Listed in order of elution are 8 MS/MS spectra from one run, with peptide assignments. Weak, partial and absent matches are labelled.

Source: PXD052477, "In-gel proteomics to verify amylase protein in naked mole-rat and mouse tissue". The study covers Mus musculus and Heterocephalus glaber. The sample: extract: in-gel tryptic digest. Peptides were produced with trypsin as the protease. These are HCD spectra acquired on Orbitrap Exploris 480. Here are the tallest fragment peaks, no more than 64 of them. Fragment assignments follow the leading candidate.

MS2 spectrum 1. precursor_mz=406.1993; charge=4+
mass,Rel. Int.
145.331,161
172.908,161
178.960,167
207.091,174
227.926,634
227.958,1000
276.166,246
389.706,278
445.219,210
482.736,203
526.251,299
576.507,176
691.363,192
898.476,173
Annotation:
  276.166 y2 +TR
  691.363 y6
  389.706 y7^2 +S
  482.736 y9^2 +GE
  526.251 y10^2 +S
  445.219 y8-H2O^2
Ranking: {"EKPSESGESGTKETR": 0.90}
Modifications: none
Chemical formula: C64H108N20O29
Calculated monoisotopic mass: 1620.7591 Da
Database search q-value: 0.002

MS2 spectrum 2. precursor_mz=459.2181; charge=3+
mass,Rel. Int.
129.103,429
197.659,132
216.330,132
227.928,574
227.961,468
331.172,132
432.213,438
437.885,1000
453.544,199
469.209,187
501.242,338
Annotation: nothing assigned
Ranking: not identified

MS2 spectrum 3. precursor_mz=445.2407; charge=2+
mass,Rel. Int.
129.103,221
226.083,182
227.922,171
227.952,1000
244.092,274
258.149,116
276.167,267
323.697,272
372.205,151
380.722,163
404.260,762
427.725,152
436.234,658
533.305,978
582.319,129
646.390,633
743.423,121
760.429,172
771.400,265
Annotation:
  276.167 y2 +TR
  404.260 y3 +K
  533.305 y4 +E
  646.390 y5 +L
  323.697 y5^2
  760.429 y6 +N
  380.722 y6^2
  244.092 b2 +EN
  258.149 y4-H2O^2
  372.205 y6-NH3^2
  226.083 b2-H2O
  436.234 p-H2O^2
Ranking: {"ENLEKTR": 0.95}
Modifications: none
Chemical formula: C36H64N12O14
Calculated monoisotopic mass: 888.4665 Da
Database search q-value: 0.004

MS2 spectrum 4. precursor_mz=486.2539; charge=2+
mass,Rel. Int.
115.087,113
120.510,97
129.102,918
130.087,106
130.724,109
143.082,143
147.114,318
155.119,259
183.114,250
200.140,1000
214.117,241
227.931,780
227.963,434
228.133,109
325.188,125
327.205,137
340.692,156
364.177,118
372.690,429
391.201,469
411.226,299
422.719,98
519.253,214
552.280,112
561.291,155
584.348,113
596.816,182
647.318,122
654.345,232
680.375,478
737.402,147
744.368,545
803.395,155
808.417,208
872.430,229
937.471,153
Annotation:
  147.114 y1 +K
  391.201 y3 +PM(+15.99)
  519.253 y5 +GA
  647.318 y6 +Q
  744.368 y7 +P
  372.690 y7^2
  228.133 b2 +NI
  325.188 b3 +P
  129.102 y1-H2O
  130.087 y1-NH3
  327.205 y3-CH4SO
  680.375 y7-CH4SO
  340.692 y7-CH4SO^2
  364.177 y7-NH3^2
  200.140 a2
Ranking: {"NIPQGAPM(+15.99)K": 0.85}
Modifications: oxidation on M8
Chemical formula: C41H70N12O13S
Calculated monoisotopic mass: 970.4906 Da
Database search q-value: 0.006

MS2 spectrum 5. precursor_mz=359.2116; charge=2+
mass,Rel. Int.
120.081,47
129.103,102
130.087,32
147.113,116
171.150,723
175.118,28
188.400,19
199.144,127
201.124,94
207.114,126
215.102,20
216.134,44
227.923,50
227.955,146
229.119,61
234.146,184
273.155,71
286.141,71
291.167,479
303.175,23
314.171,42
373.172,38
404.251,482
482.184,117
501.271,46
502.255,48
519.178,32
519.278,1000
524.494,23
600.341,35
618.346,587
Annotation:
  147.113 y1 +K
  234.146 y2 +S
  291.167 y3 +G
  404.251 y4 +I
  519.278 y5 +D
  618.346 y6 +V
  199.144 b2 +VV
  314.171 b3 +D
  129.103 y1-H2O
  130.087 y1-NH3
  216.134 y2-H2O
  273.155 y3-H2O
  501.271 y5-H2O
  502.255 y5-NH3
  600.341 y6-H2O
  171.150 a2
  201.124 DI-CO internal
  215.102 VD internal
  229.119 DI internal
  286.141 DIG internal
  373.172 DIGS internal
Ranking: {"VVDIGSK": 0.98}
Modifications: none
Chemical formula: C31H56N8O11
Calculated monoisotopic mass: 716.4069 Da
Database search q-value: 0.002

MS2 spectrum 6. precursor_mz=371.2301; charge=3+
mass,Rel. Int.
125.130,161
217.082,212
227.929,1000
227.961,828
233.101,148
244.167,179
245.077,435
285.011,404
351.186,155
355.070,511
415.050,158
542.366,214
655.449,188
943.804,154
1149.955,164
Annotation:
  244.167 y2 +PK
  542.366 y5 +VKA
  655.449 y6 +I
Ranking: {"LDEVIVKAPK": 0.90}
Modifications: none
Chemical formula: C51H90N12O15
Calculated monoisotopic mass: 1110.6649 Da
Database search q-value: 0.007

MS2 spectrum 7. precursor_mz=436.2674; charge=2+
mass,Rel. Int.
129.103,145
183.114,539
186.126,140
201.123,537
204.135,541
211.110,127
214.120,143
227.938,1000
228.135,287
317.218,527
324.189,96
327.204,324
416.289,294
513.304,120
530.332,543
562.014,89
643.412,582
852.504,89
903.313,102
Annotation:
  204.135 y2 +GK
  317.218 y3 +L
  416.289 y4 +V
  530.332 y5 +N
  643.412 y6 +L
  129.103 y1-H2O
  186.126 y2-H2O
  513.304 y5-NH3
  211.110 b2-H2O
  324.189 b3-H2O
  201.123 a2
  214.120 NV internal
  228.135 LN internal
  327.204 VLN internal
Ranking: {"EVLNVLGK": 0.98}
Modifications: none
Chemical formula: C39H70N10O12
Calculated monoisotopic mass: 870.5175 Da
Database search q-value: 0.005

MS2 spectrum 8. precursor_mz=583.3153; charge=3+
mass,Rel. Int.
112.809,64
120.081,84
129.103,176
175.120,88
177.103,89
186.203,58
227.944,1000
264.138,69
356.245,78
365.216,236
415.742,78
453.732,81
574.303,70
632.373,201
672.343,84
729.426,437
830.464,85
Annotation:
  175.120 y1 +R
  632.373 y5
  729.426 y6 +P
  365.216 y6^2
  830.464 y7 +T
  415.742 y7^2
  672.343 b6-H2O
  177.103 a2
  120.081 imm F
Ranking: {"GFKDLELDTPSIEKR": 0.90}
Modifications: none
Chemical formula: C77H126N20O26
Calculated monoisotopic mass: 1746.9152 Da
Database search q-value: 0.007